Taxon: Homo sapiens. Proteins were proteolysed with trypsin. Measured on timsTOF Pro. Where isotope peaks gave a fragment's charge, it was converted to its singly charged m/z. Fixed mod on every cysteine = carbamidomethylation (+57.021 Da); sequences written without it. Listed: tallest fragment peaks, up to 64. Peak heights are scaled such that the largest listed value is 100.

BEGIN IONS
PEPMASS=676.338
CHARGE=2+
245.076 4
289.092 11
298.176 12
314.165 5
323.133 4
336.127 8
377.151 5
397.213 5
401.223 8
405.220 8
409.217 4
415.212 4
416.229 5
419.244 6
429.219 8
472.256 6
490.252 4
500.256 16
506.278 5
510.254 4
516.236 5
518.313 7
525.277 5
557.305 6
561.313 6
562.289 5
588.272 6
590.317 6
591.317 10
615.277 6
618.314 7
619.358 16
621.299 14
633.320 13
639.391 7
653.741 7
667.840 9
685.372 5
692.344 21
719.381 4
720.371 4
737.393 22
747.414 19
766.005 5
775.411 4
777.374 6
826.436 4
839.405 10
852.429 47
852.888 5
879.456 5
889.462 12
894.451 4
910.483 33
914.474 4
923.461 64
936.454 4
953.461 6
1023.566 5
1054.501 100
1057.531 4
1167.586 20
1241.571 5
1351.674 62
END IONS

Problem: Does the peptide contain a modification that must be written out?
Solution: No, none.

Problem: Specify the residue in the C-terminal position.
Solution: R (arginine).

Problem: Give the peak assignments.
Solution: b3+ 298.176; a4+ 401.223; b4+ 429.219; b5+ 500.256; y5+ 590.317; b6+ 615.277; y6-H2O+ 719.381; y6-NH3+ 720.371; y6+ 737.393; y7+ 852.429; y8+ 923.461; y9+ 1054.501; y10+ 1167.586; precursor+ 1351.674

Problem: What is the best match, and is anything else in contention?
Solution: SPIMADFSSQIR
Certainty: 99%

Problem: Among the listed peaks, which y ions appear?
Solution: y5, y6, y7, y8, y9 and y10.

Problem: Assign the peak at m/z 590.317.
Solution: The signal at m/z 590.317 is annotated y5+: the last 5 residues (SSQIR), charge 1+.